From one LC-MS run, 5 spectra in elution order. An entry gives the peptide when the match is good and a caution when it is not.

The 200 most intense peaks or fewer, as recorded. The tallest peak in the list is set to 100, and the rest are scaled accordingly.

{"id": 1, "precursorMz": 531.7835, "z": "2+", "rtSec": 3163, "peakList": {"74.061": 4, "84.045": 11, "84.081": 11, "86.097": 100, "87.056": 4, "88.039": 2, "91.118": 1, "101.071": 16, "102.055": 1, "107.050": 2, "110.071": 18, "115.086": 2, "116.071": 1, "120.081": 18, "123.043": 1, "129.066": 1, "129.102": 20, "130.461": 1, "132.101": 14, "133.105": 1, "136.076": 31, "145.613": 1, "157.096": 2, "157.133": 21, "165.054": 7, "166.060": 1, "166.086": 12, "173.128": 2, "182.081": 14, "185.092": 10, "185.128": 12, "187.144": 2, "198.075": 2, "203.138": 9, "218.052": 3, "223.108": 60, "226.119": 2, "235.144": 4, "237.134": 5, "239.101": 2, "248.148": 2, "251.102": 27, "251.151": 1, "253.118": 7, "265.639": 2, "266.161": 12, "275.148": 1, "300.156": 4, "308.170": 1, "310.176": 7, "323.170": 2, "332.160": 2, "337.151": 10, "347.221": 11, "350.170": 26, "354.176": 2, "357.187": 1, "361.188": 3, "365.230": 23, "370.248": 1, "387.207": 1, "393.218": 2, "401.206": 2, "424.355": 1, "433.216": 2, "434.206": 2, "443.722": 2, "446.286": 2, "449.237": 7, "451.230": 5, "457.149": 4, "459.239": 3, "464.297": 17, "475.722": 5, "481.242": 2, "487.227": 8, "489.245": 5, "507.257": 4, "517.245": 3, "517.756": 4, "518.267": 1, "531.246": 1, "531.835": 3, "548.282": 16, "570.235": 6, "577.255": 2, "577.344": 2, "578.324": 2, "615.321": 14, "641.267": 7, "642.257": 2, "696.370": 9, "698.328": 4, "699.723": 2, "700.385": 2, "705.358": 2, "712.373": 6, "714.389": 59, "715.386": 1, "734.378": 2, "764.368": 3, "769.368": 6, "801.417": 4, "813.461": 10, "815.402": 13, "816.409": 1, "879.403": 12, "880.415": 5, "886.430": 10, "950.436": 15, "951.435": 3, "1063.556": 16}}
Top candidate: QPQPPPSQAL (fairly confident)
Monoisotopic mass: 1061.5506 Da | Error: +1.8 ppm
Annotation:
86.097  imm. L/I
101.071  a1
548.282  b5
132.101  y1
185.128  y2-H2O
84.045  imm. Q-NH3
337.151  b3-NH3
203.138  y2
451.230  b4
507.257  internal PPPSQ
401.206  y4-NH3
226.119  b2
323.170  internal PQP
481.242  internal PPSQA
433.216  b4-H2O
354.176  b3
434.206  b4-NH3
133.105  y1 iso1

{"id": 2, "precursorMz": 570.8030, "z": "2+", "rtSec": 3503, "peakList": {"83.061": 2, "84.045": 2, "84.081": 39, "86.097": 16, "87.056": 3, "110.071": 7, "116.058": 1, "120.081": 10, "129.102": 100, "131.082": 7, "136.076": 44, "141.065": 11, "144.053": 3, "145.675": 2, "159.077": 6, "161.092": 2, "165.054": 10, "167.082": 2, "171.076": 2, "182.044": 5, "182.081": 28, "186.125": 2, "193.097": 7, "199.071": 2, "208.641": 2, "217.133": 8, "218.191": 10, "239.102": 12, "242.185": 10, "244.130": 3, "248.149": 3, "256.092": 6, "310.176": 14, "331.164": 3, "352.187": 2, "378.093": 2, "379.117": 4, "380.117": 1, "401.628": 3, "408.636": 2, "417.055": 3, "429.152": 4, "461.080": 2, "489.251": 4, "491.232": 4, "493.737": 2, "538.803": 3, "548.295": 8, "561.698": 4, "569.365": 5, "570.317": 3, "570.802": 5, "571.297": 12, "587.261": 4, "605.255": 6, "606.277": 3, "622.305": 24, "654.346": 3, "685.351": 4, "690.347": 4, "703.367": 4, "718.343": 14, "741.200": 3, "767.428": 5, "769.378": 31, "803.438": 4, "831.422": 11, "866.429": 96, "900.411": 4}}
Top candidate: unassigned

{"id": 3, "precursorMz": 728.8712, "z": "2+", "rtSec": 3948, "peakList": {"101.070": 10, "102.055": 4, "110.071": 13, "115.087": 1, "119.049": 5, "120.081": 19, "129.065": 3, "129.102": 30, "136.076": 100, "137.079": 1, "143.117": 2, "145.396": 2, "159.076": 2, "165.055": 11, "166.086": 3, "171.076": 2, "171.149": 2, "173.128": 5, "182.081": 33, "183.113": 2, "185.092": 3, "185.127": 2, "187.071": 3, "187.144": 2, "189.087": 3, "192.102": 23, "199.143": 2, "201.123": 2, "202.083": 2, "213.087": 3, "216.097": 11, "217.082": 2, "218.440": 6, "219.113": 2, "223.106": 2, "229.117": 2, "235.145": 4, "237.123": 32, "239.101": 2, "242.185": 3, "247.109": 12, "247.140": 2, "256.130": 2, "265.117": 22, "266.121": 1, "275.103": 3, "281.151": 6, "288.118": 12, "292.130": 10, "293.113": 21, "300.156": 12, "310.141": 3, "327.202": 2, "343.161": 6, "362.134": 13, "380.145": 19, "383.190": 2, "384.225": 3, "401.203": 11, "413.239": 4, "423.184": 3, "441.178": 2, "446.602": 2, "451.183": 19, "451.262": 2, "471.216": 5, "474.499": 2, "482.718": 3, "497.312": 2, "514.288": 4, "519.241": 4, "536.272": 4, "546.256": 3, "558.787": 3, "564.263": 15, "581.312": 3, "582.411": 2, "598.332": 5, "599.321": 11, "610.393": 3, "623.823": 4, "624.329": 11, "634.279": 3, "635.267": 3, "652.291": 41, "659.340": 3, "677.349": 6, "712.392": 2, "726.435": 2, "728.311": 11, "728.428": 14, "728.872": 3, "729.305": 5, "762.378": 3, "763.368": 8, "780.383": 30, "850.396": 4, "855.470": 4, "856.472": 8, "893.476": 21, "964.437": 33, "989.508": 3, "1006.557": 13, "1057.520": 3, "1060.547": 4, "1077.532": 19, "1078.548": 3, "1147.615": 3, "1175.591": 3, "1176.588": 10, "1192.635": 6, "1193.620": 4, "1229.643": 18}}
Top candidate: YTDALLKPSASQY (confident)
Monoisotopic mass: 1455.7246 Da | Error: +2.3 ppm
Annotation:
136.076  imm. Y
652.291  y6
182.081  y1
237.123  a2
780.383  y7
265.117  b2
893.476  y8
293.113  y2-NH3
451.183  b4
380.145  b3
564.263  b5
1006.557  y9
362.134  b3-H2O
247.109  b2-H2O
288.118  internal TDA
300.156  internal DAL
401.203  internal TDAL
216.097  internal SQ
292.130  y2-H2O
101.070  imm. Q
763.368  y7-NH3
1192.635  y11
677.349  b6
343.161  internal PSAS
471.216  internal PSASQ
536.272  a5
1060.547  b10
413.239  internal DALL
635.267  y6-NH3
1147.615  b11
728.872  prec++
546.256  b5-H2O
242.185  internal LK
310.141  y2
659.340  b6-H2O
634.279  y6-H2O
185.092  internal PS
384.225  internal KPSA
762.378  y7-H2O
1175.591  y11-NH3
189.087  internal TD-CO
187.071  internal DA
185.127  internal AL
217.082  internal TD
159.076  internal SA
256.130  internal PSA
137.079  imm. Y iso1
266.121  b2 iso1

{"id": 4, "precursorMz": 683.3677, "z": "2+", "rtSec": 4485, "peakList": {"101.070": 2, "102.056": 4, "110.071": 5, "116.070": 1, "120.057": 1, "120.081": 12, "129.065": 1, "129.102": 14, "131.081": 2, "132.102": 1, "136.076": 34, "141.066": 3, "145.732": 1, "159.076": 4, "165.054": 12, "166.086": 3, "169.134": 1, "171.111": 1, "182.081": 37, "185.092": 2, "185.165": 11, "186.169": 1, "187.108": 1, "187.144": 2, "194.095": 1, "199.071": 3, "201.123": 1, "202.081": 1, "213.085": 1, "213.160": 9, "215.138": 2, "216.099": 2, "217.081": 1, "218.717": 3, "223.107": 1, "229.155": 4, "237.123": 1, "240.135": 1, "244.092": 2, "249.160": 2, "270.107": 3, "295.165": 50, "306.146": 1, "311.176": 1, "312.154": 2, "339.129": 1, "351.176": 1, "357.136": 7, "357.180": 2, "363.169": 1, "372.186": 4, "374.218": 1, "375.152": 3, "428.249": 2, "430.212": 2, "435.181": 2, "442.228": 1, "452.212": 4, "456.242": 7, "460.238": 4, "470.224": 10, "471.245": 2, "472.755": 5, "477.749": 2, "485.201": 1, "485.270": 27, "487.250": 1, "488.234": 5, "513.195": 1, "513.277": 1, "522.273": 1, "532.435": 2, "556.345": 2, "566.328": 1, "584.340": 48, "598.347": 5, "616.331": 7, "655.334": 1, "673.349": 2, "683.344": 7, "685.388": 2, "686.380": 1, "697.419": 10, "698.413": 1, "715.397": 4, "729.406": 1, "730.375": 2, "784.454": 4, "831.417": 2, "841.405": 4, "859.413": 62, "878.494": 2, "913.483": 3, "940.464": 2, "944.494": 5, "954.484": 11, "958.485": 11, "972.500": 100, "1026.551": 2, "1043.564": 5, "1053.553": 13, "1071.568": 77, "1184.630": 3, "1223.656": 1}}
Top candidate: GTESIKGGEIVLY (confident)
Monoisotopic mass: 1364.7187 Da | Error: +1.5 ppm
Annotation:
972.500  b10
1071.568  b11
859.413  b9
295.165  y2
182.081  y1
136.076  imm. Y
1053.553  b11-H2O
185.165  internal IV-CO
954.484  b10-H2O
470.224  b5-H2O
213.160  internal IV
616.331  b6
357.136  b4-H2O
488.234  b5
159.076  b2
841.405  b9-H2O
102.056  imm. E
460.238  a5
372.186  internal KGGE
270.107  b3-H2O
199.071  internal ES-H2O
375.152  b4
141.066  b2-H2O
477.749  b10-H2O++
673.349  b7
357.180  b8-NH3++
878.494  y8
430.212  b9++
831.417  a9
730.375  b8
244.092  internal GGE
131.081  a2
655.334  b7-H2O
201.123  internal SI
217.081  internal ES
186.169  internal IV-CO iso1

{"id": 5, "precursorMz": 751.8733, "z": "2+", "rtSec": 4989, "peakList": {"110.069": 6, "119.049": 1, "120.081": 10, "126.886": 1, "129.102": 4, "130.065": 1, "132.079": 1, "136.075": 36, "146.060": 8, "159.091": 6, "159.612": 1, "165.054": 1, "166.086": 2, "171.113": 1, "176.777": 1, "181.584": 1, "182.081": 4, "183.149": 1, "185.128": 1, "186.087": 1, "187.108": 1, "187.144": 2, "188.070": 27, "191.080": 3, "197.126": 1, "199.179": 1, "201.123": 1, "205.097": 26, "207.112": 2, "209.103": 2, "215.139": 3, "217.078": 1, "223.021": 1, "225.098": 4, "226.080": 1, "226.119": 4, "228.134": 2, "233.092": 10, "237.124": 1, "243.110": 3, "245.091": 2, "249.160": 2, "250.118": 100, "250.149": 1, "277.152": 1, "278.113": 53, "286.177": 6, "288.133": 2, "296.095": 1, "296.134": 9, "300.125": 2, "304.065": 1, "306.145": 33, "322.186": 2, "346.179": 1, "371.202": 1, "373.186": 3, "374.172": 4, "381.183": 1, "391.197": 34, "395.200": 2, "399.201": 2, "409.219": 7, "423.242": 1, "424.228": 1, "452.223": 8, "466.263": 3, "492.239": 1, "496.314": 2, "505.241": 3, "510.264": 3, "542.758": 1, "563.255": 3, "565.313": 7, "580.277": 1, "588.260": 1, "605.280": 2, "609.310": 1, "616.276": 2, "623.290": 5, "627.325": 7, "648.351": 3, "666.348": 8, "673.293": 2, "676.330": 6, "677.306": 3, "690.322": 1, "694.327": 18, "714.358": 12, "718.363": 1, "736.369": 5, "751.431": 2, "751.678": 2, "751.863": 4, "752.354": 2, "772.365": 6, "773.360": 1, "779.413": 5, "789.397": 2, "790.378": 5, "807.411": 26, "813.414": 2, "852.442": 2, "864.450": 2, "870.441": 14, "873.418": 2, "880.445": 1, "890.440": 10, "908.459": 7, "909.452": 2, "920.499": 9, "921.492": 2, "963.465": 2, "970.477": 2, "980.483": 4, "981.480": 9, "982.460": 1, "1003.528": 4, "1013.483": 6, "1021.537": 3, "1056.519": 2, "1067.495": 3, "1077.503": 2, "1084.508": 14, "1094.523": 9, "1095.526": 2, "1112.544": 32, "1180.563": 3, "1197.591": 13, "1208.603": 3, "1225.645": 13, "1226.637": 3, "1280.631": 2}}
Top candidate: NYINQGVSHALTW (confident)
Monoisotopic mass: 1501.7314 Da | Error: +0.4 ppm
Annotation:
250.118  a2
278.113  b2
136.075  imm. Y
391.197  b3
306.145  y2
1112.544  y10
205.097  y1
870.441  y8
1084.508  b10
1197.591  b11
1225.645  y11
714.358  y6
296.134  internal SHA
981.480  y9-NH3
1094.523  y10-H2O
627.325  y5
409.219  internal SHAL
286.177  internal ALT
110.069  imm. H
159.091  imm. W
1013.483  b9
772.365  b7-NH3
980.483  y9-H2O
374.172  b3-NH3
225.098  internal SH
373.186  b3-H2O
243.110  internal NQ
1180.563  b11-NH3
505.241  b4
215.139  internal LT
1208.603  y11-NH3
1067.495  b10-NH3
1095.526  y10-H2O iso1
789.397  b7
1280.631  b12-H2O
209.103  internal HA
249.160  internal YI-CO
1056.519  a10
852.442  y8-H2O
228.134  internal IN
673.293  b6-NH3
288.133  y2-H2O
399.201  internal NQGV
187.144  internal LT-CO
813.414  y7
322.186  internal HAL
616.276  b5-NH3
609.310  y5-H2O
197.126  internal LT-H2O
690.322  b6
542.758  b10++
185.128  internal AL
187.108  internal VS
277.152  internal YI
186.087  internal QG

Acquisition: The sample originates from Homo sapiens. The sample: extract: MHC class I immunoprecipitated peptides. Enzyme field: none; sample not digested. The peptides were measured on orbitrap.